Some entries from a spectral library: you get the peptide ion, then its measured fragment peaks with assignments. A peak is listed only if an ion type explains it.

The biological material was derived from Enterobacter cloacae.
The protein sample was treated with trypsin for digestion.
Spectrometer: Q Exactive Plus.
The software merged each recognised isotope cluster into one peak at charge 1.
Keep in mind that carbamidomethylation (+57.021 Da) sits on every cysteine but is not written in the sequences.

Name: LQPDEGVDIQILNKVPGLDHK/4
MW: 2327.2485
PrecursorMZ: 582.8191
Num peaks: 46
185.093 6 internal-PD-CO
197.129 4 internal-VP
201.124 7 internal-DI-CO
213.088 11 internal-PD
214.155 4 a2
225.124 11 b2-NH3
226.119 7 internal-QP
229.119 3 internal-DI
242.151 31 b2
243.147 9 internal-NK
266.162 9 y2-H2O
284.173 25 y2
339.204 5 b3
342.131 10 internal-PDE
356.231 4 internal-LNK
357.177 6 internal-DIQ
383.196 10 internal-PGLD
399.152 7 internal-PDEG
455.300 4 internal-LNKV
498.223 7 internal-PDEGV
520.253 11 internal-PGLDH
551.300 3 y5-H2O
569.308 6 y5
613.248 33 internal-PDEGVD
640.294 10 b6
648.349 20 y6-H2O
666.359 100 y6
681.412 4 y12^2
696.371 7 y19^3
739.355 4 b7
765.425 15 y7
795.463 5 y14^2
836.373 4 b8-H2O
854.390 20 b8
873.504 6 y16^2
893.524 4 y8
967.478 12 b9
1007.566 16 y9
1095.536 3 b10
1120.654 16 y10
1233.730 12 y11
1344.783 8 y12-NH3
1474.885 5 y13
1875.047 6 y17
1990.068 12 y18
2069.100 7 y19-H2O
Confidence in the match: confident, 99%